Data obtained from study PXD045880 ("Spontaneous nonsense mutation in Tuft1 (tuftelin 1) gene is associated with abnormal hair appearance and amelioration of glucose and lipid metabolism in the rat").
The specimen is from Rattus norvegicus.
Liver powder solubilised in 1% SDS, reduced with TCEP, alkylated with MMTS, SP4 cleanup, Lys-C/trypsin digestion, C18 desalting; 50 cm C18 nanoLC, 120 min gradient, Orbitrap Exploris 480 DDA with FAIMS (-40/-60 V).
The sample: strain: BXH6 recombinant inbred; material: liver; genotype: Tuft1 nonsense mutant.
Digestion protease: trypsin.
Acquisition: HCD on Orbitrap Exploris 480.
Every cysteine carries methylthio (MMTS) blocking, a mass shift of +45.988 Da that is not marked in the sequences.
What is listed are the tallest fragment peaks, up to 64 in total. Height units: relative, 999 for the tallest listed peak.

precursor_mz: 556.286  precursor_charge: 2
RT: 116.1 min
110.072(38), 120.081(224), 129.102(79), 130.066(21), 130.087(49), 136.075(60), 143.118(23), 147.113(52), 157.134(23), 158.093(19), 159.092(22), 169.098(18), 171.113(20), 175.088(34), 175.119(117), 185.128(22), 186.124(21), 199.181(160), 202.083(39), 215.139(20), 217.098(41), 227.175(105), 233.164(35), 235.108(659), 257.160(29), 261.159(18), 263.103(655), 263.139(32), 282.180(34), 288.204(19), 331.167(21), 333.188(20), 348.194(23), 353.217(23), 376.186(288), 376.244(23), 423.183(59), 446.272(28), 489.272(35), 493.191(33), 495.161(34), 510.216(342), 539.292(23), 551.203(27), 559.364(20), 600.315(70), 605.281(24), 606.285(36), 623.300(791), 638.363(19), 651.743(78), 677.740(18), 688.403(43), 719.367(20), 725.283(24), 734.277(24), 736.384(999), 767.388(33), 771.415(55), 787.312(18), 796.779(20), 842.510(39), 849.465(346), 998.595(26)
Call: DFIILSCVR (confidence 99%)
Chemical formula: C49H82N12O13S2
Theoretical neutral mass: 1110.5566 Da
Cleavages seen: 6 of 8
Organism: Rattus norvegicus
Neutral mass: 1110.557 Da
Residues the ladder does not order: D1-F2, C7-V8
Interpreted peaks: 120.081 is imm. F; 158.093 is y1-NH3; 175.119 is y1; 199.181 is int(II-CO); 227.175 is int(II); 233.164 is int(FI-CO); 235.108 is a2; 257.160 is y2-NH3; 261.159 is int(FI); 263.103 is b2; 348.194 is a3; 376.186 is b3; 423.183 is y3; 489.272 is b4; 493.191 is y4-NH3; 510.216 is y4; 623.300 is y5; 736.384 is y6; 849.465 is y7